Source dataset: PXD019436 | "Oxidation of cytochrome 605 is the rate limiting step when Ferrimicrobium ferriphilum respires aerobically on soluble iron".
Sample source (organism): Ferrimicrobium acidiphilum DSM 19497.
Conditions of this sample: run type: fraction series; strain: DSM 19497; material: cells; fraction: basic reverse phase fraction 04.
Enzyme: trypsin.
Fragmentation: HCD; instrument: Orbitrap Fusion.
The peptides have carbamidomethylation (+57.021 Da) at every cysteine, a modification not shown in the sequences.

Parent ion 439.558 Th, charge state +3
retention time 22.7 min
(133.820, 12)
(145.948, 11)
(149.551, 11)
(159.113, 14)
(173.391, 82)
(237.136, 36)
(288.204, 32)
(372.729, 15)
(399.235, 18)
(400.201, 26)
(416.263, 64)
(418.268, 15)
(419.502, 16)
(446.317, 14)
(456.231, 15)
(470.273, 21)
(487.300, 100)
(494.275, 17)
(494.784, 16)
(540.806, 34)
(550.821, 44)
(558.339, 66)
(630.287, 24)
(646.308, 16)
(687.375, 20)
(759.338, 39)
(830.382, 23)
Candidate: VHYTEQ(deam)AAQLR 99%
Elemental formula: C57H89N17O19
Intensity explained: 59%
Cleavages seen: 7 of 10
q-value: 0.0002
From protein: General stress protein 16O (yocK, A0A0D8FU18)
Organism: Ferrimicrobium acidiphilum
Precursor neutral mass: 1315.652 Da
Fragment annotation:
237.136,b2
288.204,y2
399.235,y3-NH3
400.201,b3
416.263,y3
470.273,y4-NH3
487.300,y4
558.339,y5
630.287,b5
687.375,y6
759.338,b6
830.382,b7